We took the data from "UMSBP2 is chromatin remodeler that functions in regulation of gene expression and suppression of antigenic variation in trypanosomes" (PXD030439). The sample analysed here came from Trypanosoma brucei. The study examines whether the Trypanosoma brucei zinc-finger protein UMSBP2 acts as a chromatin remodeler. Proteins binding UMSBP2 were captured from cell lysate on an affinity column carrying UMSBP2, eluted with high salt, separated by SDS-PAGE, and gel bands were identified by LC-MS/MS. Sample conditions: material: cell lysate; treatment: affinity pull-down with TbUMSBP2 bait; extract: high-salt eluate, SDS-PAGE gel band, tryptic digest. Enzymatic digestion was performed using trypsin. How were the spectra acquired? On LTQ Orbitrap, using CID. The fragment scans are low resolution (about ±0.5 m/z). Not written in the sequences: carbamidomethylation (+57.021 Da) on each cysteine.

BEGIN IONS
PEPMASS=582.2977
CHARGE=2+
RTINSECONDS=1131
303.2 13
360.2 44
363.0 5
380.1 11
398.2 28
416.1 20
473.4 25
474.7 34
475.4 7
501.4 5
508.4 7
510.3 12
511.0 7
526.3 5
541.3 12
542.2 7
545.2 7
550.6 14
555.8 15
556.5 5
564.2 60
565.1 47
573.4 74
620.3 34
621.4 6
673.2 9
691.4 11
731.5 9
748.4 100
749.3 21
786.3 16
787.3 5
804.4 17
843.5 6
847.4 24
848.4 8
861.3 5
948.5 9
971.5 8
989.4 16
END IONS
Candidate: GSATVQM(+15.99)LGQR
Confidence in the match: 99%
Alternatives: none in contention
Intensity explained: 72% | Cleavages seen: 9 of 10 | Protein match: RNA helicase (Tb05.45E22.770, Q57Z07) | Location: 496-506 | Measured neutral mass: 1162.581 Da | Order not fixed by the main ion series: G1-S2
Peak assignments: 748.4 y6, 573.4 precursor-H2O²⁺, 360.2 y3, 620.3 y5, 474.7 y8²⁺, 398.2 b5-H2O, 473.4 y4, 847.4 y7, 749.3 y6+i, 416.1 b5, 804.4 b8, 786.3 b8-H2O, 989.4 b10, 303.2 y2, 510.3 y9²⁺, 691.4 b7, 673.2 b7-H2O, 948.5 y8, 971.5 b10-H2O, 848.4 y7+i, 621.4 y5+i, 843.5 b9-H2O, 526.3 b6-H2O, 861.3 b9, 501.4 y9-H2O²⁺